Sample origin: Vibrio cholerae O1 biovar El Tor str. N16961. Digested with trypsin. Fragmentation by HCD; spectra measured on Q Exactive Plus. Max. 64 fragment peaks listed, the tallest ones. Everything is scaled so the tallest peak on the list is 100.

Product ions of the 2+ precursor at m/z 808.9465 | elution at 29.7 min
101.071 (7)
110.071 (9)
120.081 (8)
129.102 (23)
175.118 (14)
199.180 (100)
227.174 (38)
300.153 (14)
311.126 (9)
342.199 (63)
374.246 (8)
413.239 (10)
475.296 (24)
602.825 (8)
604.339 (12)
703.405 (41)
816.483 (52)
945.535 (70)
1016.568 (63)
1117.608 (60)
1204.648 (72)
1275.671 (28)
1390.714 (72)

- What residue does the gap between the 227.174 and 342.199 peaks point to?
  Here the gap is 115.025, a match for aspartate (D) with its residue mass of 115.027.

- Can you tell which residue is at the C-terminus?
  Residue: arginine (R).

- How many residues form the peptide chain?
  15 amino acid residues.

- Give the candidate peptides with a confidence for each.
  LIDASTAEIVETAKR
Match confidence: 99%

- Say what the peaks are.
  {"175.118": "y1", "374.246": "y3", "475.296": "y4", "604.339": "y5", "703.405": "y6", "816.483": "y7", "945.535": "y8", "1016.568": "y9", "1117.608": "y10", "1204.648": "y11", "602.825": "y11++", "1275.671": "y12", "1390.714": "y13", "227.174": "b2", "342.199": "b3", "413.239": "b4", "199.180": "a2", "300.153": "int(IDA)"}

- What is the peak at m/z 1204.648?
  It is y11 at m/z 1204.648: the last 11 residues (STAEIVETAKR), charge 1+.

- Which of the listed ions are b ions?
  b2, b3 and b4.

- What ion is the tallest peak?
  You are looking at a2 at m/z 199.180, which corresponds to the first 2 residues (LI), charge 1+, minus CO.

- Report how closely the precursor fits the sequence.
  Referenced to the computed m/z of 808.9463, the error is +0.2 ppm.